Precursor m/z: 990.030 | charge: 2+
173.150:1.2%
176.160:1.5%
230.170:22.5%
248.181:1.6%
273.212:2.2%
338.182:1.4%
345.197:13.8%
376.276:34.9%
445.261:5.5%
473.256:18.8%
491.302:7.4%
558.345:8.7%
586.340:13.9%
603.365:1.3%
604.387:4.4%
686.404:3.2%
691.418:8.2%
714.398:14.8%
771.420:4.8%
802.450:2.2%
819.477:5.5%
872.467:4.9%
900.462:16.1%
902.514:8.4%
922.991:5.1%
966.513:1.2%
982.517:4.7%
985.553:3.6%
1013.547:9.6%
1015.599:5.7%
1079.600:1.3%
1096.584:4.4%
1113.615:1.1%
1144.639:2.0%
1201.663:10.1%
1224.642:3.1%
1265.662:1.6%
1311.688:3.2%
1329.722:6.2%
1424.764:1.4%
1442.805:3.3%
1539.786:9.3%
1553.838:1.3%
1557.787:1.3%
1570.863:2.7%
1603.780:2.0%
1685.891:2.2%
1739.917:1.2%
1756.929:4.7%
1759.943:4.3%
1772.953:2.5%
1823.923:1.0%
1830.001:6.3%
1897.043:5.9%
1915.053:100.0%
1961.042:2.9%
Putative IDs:
1) [TMT6plex]-DQIQGELM[Oxidation]QSLDK[TMT6plex]: 0.99
Modifications: a TMT 6/10/11-plex tag on the N-terminus, oxidation on M8 and a TMT 6/10/11-plex tag on K13
Elemental formula: C78[13C]8H145N19[15N]2O29S
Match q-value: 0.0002
Residues the ladder does not order: none
Peak assignments:
mz,ion
376.276,y(1) +K[TMT6plex]
491.302,y(2) +D
604.387,y(3) +L
691.418,y(4) +S
819.477,y(5) +Q
966.513,y(6) +M[Oxidation]
1079.600,y(7) +L
1265.662,y(9) +GE
345.197,b(1) +[TMT6plex]-D
473.256,b(2) +Q
586.340,b(3) +I
714.398,b(4) +Q
771.420,b(5) +G
900.462,b(6) +E
1013.547,b(7) +L
1603.780,b(12)
802.450,y(5)-17
902.514,y(6)-64
1015.599,y(7)-64
1144.639,y(8)-64
1201.663,y(9)-64
1329.722,y(10)-64
1442.805,y(11)-64
1570.863,y(12)-64
1096.584,b(8)-64
1224.642,b(9)-64
1424.764,b(11)-64
1539.786,b(12)-64
445.261,a(2)
558.345,a(3)
686.404,a(4)
872.467,a(6)
985.553,a(7)
230.170,intact tag

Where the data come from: The sample originates from Staphylococcus aureus. The enzyme used for digestion was trypsin. The instrument was Q Exactive.